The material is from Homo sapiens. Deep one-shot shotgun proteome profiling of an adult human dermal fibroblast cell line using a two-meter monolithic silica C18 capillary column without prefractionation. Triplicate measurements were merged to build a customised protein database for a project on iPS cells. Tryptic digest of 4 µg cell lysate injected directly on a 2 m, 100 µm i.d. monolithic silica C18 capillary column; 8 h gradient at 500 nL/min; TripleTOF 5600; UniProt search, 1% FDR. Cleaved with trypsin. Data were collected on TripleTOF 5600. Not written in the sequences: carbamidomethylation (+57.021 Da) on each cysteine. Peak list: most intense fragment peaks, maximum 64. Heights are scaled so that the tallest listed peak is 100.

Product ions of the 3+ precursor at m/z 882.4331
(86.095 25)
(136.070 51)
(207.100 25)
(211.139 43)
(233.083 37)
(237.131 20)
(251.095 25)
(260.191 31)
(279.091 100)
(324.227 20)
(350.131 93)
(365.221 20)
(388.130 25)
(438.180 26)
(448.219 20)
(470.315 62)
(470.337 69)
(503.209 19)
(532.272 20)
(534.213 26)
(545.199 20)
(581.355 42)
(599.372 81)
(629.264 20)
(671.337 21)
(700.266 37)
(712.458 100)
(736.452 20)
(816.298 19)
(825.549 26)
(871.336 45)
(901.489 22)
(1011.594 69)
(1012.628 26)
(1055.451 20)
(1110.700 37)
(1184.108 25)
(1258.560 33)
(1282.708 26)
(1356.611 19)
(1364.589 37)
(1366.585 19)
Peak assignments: 86.095 (Imm-L/I), 324.227 (int PLL), 350.131 (b3+), 470.337 (y4+), 581.355 (y5-H2O+), 599.372 (y5+), 712.458 (y6+), 825.549 (y7+), 1011.594 (y9+), 1184.108 (y22++)
Plausible peptides:
#1 YDAMALGNHEFDNGVEGLIEPLLK [highly likely, 90%]
Mods: none; Molecular formula: C118H181N29O38S; Theoretical neutral mass: 2644.2843 Da; Mass error: -2.6 ppm; Intensity explained: 36%; Backbone bonds with an ion: 7 of 23; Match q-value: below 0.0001; Source protein: 5'-nucleotidase (NT5E, P21589); Location: 110-133; Measured neutral mass: 2644.277 Da; Order not fixed by the main ion series: Y1-D2, M4-V15, E16-G17, P21-K24